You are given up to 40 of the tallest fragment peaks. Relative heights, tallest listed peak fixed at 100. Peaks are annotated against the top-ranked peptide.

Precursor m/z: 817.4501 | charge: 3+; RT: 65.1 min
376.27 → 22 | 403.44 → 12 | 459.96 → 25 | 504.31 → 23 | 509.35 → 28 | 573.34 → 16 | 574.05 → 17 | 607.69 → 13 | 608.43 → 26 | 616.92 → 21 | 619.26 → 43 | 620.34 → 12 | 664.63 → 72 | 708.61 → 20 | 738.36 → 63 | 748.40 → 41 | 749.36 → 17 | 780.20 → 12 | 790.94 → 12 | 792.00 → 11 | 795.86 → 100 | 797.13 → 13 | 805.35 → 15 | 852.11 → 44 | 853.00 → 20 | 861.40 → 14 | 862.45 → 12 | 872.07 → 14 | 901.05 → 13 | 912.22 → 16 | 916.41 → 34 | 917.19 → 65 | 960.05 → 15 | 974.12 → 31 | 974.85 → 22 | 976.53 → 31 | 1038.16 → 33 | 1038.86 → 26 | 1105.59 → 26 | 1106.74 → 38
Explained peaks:
b12++: 795.86
b11++: 738.36
b13++: 852.11
y3: 619.26
y4: 748.40
b14++: 916.41
b16++: 1038.16
y6: 976.53
b15++: 974.12
b7++: 509.35
y7: 1105.59
b6++: 459.96
y2: 504.31
y1: 376.27
b9++: 616.92
y4 M+1: 749.36
b8++: 573.34
b5: 805.35
y5: 861.40
y13++: 872.07
b5++: 403.44
y3 M+1: 620.34
Matches:
#1 [TMT6plex]-NLHNPIVQSLEDLEDQK[TMT6plex] (99%)
Molecular formula: C101[13C]8H178N26[15N]2O35
Mass error: +2.7 ppm
Source protein: Kazrin (KAZN, Q674X7)
Location: 359-375
Observed mass: 2449.328 Da
Residues whose order the peaks leave open: N1-N4

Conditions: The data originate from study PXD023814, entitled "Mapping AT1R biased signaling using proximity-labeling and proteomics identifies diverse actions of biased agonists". In terms of species, the sample is from Homo sapiens. The peptides result from digestion with trypsin. The peptide ions were fragmented by CID. The fragment scans are low resolution (about ±0.5 m/z).